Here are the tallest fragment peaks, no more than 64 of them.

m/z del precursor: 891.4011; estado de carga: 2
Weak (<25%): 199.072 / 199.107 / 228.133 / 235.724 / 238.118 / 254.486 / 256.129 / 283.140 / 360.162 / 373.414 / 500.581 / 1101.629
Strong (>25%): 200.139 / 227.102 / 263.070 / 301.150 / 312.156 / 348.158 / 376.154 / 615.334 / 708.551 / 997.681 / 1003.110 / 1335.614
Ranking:
* M[Oxidation]DIAPEDFTMPELEK (fairly confident)
Formula: C77H120N16O28S2; Matched intensity: 54%; Cleavages seen: 4 of 14; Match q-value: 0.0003; Neutral mass: 1780.788 Da
What each peak is:
mz,ion
199.072,b2-CH4SO
199.107,internal PE-CO
227.102,internal PE
263.070,b2
312.156,b3-CH4SO
348.158,a3
376.154,b3
615.334,y5
1335.614,y11

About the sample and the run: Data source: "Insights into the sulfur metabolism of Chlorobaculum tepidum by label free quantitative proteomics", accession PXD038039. The sample was obtained from Chlorobaculum tepidum TLS. Sample details: material: whole cell lysate; time: 40 hours post incubation. The digestion used trypsin. These are HCD spectra.